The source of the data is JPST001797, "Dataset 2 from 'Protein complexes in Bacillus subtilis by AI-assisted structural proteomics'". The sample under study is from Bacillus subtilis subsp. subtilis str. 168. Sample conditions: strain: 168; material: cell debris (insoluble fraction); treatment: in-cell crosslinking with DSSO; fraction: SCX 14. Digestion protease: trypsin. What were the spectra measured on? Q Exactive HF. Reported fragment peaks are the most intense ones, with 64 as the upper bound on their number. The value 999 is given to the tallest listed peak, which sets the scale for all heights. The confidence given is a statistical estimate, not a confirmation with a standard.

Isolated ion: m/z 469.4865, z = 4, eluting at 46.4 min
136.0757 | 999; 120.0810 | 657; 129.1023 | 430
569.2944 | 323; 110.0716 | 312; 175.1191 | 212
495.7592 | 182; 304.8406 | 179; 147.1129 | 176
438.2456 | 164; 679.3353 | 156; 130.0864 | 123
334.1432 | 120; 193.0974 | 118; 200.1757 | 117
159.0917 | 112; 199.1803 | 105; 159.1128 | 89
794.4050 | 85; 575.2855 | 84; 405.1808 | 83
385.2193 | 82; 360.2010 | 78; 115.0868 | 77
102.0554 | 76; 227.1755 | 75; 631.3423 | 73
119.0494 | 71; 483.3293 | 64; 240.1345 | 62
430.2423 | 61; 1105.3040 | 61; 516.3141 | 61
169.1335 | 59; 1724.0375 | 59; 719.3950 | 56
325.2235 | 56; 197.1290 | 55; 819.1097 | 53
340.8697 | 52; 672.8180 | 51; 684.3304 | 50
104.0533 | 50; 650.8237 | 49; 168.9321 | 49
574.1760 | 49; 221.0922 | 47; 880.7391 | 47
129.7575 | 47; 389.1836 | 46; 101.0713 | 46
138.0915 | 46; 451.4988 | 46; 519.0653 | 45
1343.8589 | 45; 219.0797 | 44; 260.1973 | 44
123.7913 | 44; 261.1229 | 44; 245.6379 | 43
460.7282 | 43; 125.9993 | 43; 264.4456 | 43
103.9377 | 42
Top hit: SVM[Oxidation]ALGYFDGVHLGHQK
Estimated probability: 99%
Modifications: oxidation on M3
Chemical formula: C84H127N23O24S
Theoretical neutral mass: 1873.9145 Da
Intensity explained: 63%
From protein: Bifunctional riboflavin kinase/FMN adenylyltransferase (ribC, P54575)
Residues: 20-36
Organism: Bacillus subtilis
Precursor neutral mass: 1873.917 Da
Order not fixed by the main ion series: S1-M3, G10-V11, H12-H15
Peak assignments:
ion	m/z
imm Q	101.07
imm M	104.05
imm H	110.07
imm F	120.08
y1-H2O	129.10
y1-NH3	130.09
imm Y	136.08
y2^2	138.09
y1	147.11
a2	159.11
internal GY-CO	193.10
internal M[Oxidation]A	219.08
internal GY	221.09
b3	334.14
y6^2	360.20
internal M[Oxidation]ALG	389.18
b4	405.18
y8^2	438.25
y9^2	495.76
y10^2	569.29
b6	575.29
y11^2	650.82
y12^2	679.34
y6	719.40